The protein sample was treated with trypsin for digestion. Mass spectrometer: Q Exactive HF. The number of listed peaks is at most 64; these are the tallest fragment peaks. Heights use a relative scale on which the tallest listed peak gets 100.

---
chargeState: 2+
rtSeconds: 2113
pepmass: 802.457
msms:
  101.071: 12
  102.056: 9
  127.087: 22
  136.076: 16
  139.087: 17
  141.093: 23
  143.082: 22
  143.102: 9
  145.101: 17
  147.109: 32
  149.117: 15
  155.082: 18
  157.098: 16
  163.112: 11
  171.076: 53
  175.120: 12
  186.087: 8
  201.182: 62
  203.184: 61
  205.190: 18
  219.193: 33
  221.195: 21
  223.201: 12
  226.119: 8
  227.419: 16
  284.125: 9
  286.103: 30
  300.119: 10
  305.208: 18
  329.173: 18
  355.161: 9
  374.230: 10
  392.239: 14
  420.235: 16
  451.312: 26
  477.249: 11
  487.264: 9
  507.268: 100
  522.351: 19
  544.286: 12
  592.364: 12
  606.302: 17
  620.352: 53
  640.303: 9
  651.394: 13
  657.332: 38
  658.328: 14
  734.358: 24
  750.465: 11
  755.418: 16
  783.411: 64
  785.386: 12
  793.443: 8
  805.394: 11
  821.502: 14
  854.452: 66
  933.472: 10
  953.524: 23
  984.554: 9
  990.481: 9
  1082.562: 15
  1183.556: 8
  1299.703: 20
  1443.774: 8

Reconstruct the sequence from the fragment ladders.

Precursor: m/z 802.457; charge: 2+; neutral mass: 1602.899 Da.

y ladder, starting at 19.018 for water plus a proton, read from the C-terminus:
y1 451.312: +432.294 = K(+304.21)
y2 522.351: +71.039 = A
y3 651.394: +129.043 = E
y4 750.465: +99.071 = V
y5 821.502: +71.037 = A
y6 984.554: +163.052 = Y
Delta (MH+ - last y): 619.35 = an unresolved gap

b ions read from the N-terminal end; the starting point is a proton (1.007):
b1 392.239: +391.232 = S with the terminal +304.21
b2 507.268: +115.029 = D
b3 620.352: +113.084 = L/I
b4 783.411: +163.059 = Y
b5 854.452: +71.041 = A
b6 953.524: +99.072 = V
b7 1082.562: +129.038 = E
Step from the last b ion to MH+ less water: 503.33 = maybe A + K(+304.21); order not shown

Sequence matched: (itraq8)-SDLYAVEAK(itraq8) (theoretical mass 1602.908 Da). The masses do not tell L from I, so that choice is not read from the ladders.

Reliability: confident, 99%
Fragment ions: y1 451.312; y2 522.351; y3 651.394; y4 750.465; y5 821.502; y6 984.554; b1 392.239; b2 507.268; b3 620.352; b4 783.411; b5 854.452; b6 953.524; b7 1082.562; a3 592.364; a4 755.418; p-H2O++ 793.443; E immonium 102.056; Y immonium 136.076; cleaved tag 305.208